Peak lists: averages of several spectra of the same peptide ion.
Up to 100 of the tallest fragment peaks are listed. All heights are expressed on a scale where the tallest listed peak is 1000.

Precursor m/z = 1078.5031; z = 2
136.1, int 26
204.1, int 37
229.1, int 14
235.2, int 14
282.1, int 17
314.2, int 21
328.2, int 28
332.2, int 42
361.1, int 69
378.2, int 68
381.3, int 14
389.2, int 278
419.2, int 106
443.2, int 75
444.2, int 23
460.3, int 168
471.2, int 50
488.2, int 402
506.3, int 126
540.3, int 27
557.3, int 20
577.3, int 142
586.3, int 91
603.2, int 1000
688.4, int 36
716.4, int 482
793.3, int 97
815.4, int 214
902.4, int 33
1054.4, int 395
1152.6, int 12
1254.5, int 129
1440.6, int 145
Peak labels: 204.1: y2+; 332.2: y3+; 419.2: y4+; 506.3: y5+; 577.3: y6+; 793.3: y8+; 1054.4: y11+; 1254.5: y13+; 1440.6: y15+; 389.2: b3+; 488.2: b4+; 603.2: b5+; 716.4: b6+; 815.4: b7+; 902.4: b8+; 314.2: y3-H2O+; 471.2: b4-NH3+; 586.3: b5-NH3+; 361.1: a3+; 460.3: a4+; 136.1: imm(Y)
Proposed peptide: Q(pyro)NYVDLVSSLSSSSEASSQGK
ID confidence: 99%
Modified residues: cyclisation to pyroglutamate on Q1; Calculated mass: 2154.9917 Da; Share of listed intensity explained: 92%; Cleavages seen: 13 of 20; Source protein: Enoyl-CoA delta isomerase 2 (Eci2, Q5XIC0); Position in protein: 107-127; Organism: Rattus norvegicus

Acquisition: The sample under study is from Rattus norvegicus. The experiment used CID for fragmentation. Fragment m/z values are accurate only to about 0.5.